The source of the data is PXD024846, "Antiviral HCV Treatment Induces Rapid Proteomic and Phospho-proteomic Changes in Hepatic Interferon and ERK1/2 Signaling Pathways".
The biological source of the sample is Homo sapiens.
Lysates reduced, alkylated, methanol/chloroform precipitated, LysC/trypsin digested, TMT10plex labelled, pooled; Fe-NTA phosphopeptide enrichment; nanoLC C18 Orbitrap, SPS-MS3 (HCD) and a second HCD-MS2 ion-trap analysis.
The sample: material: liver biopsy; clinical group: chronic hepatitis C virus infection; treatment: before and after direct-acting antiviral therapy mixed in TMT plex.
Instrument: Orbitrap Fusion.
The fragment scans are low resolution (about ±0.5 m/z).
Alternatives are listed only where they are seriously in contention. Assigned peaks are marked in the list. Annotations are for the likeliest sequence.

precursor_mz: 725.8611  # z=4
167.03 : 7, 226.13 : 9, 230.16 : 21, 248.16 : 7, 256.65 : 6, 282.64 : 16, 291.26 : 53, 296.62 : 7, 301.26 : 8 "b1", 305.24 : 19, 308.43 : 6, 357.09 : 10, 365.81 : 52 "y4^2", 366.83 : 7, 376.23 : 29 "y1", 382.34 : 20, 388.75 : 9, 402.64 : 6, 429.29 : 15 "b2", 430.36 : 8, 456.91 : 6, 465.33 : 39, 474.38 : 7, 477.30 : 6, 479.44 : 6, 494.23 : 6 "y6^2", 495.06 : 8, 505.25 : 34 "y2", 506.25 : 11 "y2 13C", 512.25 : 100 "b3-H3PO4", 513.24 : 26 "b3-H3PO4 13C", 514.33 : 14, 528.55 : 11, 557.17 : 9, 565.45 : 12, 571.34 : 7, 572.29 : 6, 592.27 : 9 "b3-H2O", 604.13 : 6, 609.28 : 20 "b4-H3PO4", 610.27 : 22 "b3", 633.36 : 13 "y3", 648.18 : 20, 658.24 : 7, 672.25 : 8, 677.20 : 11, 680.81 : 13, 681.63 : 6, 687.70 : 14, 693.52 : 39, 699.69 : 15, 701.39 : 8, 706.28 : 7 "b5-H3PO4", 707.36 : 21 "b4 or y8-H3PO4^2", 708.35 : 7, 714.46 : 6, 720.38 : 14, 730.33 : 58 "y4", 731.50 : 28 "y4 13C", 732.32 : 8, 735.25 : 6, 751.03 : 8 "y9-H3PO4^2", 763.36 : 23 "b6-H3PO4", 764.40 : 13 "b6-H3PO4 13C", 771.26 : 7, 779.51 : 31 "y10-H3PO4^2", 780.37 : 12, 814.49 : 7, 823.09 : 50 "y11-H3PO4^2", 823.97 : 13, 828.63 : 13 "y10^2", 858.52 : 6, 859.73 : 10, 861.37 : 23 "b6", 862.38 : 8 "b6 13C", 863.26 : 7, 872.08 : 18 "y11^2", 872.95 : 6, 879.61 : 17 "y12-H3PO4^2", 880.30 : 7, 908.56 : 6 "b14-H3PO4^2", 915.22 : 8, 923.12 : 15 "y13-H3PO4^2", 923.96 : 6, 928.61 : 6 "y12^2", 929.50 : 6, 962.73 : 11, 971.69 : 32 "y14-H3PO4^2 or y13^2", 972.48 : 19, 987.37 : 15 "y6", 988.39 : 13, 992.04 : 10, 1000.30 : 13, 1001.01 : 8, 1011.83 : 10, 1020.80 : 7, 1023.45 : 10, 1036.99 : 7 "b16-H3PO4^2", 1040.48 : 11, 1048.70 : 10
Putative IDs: {"(+229.16)-AQT(+79.97)PPGPSLSGSK(+229.16)S(+79.97)PC(+57.02)PQEK(+229.16)": "80%", "(+229.16)-AQT(+79.97)PPGPSLSGS(+79.97)K(+229.16)SPC(+57.02)PQEK(+229.16)": "15%"}
The fragments leave the site open.
Source protein: Serine/arginine repetitive matrix protein 2 (SRRM2, Q9UQ35)
Measured neutral mass: 2899.415 Da